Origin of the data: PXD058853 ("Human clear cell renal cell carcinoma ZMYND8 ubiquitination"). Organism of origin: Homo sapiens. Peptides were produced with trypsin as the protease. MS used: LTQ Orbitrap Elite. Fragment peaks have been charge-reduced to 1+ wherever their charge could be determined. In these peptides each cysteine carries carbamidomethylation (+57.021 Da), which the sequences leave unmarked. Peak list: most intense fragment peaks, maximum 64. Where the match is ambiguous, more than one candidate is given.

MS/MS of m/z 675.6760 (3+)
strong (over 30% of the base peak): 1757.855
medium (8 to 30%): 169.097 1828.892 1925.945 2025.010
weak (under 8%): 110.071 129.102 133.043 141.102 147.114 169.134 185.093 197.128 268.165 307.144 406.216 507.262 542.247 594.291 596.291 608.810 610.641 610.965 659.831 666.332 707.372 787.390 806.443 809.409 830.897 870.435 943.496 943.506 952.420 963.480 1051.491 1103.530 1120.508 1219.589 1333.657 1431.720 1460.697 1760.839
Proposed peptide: VPAPSIEDICHVLSTVCK
Probability correct: 99%
Alternatives: n/a
Modified residues: only the fixed ones | Formula: C87H145N23O28S2 | Precursor error: -0.5 ppm | Explained intensity: 94% | Cleavages seen: 17 of 17 | Measured neutral mass: 2024.006 Da
Annotated peaks:
110.071  H immonium
129.102  y1-H2O
133.043  C(cam) immonium
141.102  int PA-CO
147.114  y1
169.097  int PA
169.134  a2
185.093  int PS
197.128  b2
268.165  b3
307.144  y2
406.216  y3
507.262  y4
542.247  int PSIED
594.291  y5
608.810  y10 2+
659.831  b12 2+
666.332  y11 2+
707.372  y6
787.390  y13 2+
806.443  y7
809.409  b8
830.897  y14 2+
870.435  y15-H2O 2+
943.506  y8
963.480  y17 2+
1103.530  y9
1219.589  b11
1431.720  b13
1460.697  y12
1757.855  y15
1828.892  y16
1925.945  y17
2025.010  precursor